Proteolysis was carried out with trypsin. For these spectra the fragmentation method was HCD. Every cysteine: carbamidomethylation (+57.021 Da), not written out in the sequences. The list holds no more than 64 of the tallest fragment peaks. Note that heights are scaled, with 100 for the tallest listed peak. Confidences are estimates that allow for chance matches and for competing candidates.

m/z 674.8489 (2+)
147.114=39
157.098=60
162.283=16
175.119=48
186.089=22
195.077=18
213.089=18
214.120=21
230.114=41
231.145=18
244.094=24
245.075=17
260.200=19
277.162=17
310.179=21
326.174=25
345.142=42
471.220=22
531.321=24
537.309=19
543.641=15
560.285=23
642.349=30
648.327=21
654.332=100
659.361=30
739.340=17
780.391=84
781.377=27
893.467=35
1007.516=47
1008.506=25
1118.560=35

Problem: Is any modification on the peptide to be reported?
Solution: None to report.

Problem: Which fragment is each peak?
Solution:
147.114  y_1 +K
310.179  y_2 +Y
537.309  y_4 +NI
780.391  y_6 +NE
893.467  y_7 +I
1007.516  y_8 +N
157.098  b_2 +GV
214.120  b_3 +G
648.327  y_5-H2O
1118.560  y_9-NH3
471.220  internal-NINE

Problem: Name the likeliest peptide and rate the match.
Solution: GVGQNINENIYK
P(correct): 99%

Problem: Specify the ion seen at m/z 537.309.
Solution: The signal at m/z 537.309 corresponds to y_4, namely the last 4 residues (NIYK), charge 1+.

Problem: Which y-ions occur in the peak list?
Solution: y1, y2, y4, y6, y7 and y8.